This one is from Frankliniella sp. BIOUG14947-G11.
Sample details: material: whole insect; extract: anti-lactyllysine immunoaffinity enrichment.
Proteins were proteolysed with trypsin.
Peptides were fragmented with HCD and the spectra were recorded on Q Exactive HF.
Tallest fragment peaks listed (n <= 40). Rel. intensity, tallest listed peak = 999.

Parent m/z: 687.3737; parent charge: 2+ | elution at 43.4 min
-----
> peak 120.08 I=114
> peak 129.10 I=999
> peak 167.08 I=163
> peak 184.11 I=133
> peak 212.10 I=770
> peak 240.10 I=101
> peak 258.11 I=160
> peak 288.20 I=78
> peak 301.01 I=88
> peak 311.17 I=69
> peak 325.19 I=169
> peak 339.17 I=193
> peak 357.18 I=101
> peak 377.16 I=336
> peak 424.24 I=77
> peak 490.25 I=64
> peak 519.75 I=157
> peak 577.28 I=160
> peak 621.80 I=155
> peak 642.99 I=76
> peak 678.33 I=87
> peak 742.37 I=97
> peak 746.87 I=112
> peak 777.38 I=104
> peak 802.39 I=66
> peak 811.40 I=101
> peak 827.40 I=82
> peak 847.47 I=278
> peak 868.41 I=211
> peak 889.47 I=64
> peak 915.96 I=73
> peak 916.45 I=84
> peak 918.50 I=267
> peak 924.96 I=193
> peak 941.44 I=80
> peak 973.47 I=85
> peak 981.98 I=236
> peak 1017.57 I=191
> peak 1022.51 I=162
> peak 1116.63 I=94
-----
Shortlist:
#1 EQVVAPK[Lactyl]FVER [0.35]
#2 something unlisted [0.65]
Measured neutral mass: 1372.733 Da
Explained peaks:
-----
> peak 120.08 I=114 <F immonium>
> peak 129.10 I=999 <n/a>
> peak 167.08 I=163 <n/a>
> peak 184.11 I=133 <n/a>
> peak 212.10 I=770 <n/a>
> peak 240.10 I=101 <b2-18>
> peak 258.11 I=160 <b2>
> peak 288.20 I=78 <n/a>
> peak 301.01 I=88 <n/a>
> peak 311.17 I=69 <n/a>
> peak 325.19 I=169 <n/a>
> peak 339.17 I=193 <b3-18>
> peak 357.18 I=101 <b3>
> peak 377.16 I=336 <n/a>
> peak 424.24 I=77 <y6^2>
> peak 490.25 I=64 <n/a>
> peak 519.75 I=157 <n/a>
> peak 577.28 I=160 <n/a>
> peak 621.80 I=155 <n/a>
> peak 642.99 I=76 <n/a>
> peak 678.33 I=87 <n/a>
> peak 742.37 I=97 <n/a>
> peak 746.87 I=112 <n/a>
> peak 777.38 I=104 <n/a>
> peak 802.39 I=66 <n/a>
> peak 811.40 I=101 <n/a>
> peak 827.40 I=82 <n/a>
> peak 847.47 I=278 <y6>
> peak 868.41 I=211 <n/a>
> peak 889.47 I=64 <n/a>
> peak 915.96 I=73 <n/a>
> peak 916.45 I=84 <n/a>
> peak 918.50 I=267 <y7>
> peak 924.96 I=193 <n/a>
> peak 941.44 I=80 <n/a>
> peak 973.47 I=85 <n/a>
> peak 981.98 I=236 <n/a>
> peak 1017.57 I=191 <y8>
> peak 1022.51 I=162 <n/a>
> peak 1116.63 I=94 <y9>
-----